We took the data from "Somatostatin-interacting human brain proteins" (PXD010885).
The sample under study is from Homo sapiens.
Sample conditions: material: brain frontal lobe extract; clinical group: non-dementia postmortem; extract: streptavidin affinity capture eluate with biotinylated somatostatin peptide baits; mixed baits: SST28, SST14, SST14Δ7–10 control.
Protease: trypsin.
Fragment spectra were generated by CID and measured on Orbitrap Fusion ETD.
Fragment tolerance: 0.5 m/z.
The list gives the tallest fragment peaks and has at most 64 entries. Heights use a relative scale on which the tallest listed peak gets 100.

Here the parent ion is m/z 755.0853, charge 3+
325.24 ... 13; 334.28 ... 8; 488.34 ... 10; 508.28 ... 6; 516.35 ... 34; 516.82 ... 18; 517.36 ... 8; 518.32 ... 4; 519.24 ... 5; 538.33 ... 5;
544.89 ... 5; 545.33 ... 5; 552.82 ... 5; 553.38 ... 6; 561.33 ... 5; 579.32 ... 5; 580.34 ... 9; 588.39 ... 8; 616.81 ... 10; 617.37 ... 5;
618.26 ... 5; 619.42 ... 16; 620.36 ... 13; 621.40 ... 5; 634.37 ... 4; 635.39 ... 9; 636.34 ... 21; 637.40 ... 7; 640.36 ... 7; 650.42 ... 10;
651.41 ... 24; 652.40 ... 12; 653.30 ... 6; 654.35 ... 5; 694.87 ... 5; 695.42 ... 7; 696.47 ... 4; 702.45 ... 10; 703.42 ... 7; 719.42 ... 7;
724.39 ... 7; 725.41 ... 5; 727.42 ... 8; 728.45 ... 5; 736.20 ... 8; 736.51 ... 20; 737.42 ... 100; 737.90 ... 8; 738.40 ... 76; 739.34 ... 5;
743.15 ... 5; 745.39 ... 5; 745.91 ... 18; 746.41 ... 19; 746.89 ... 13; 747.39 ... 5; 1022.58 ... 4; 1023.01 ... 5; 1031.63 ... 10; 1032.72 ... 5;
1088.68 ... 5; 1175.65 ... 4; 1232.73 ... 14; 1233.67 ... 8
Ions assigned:
mz,ion
508.28,y2
1031.63,y7
516.35,y7++
1088.68,y8
580.34,y9++
702.45,b5
552.82,b9++
1175.65,b10
588.39,b10++
1232.73,b11
616.81,b11++
619.42,y3-H2O
334.28,a1
1032.72,y7 isotope
1233.67,b11 isotope
ID: (itraq8)-GSPGVPSFAAGPPISEGK(itraq8)
Conf.: 90%
Formula: C88[13C]14H163N25[15N]2O30; Calculated mass: 2262.2470 Da; Backbone bonds with an ion: 5 of 17; Protein match: Corneodesmosin (CDSN, Q15517); Protein positions: 332-349; Residues whose order the peaks leave open: G1-V5, P6-A9, P12-E16, G17-K18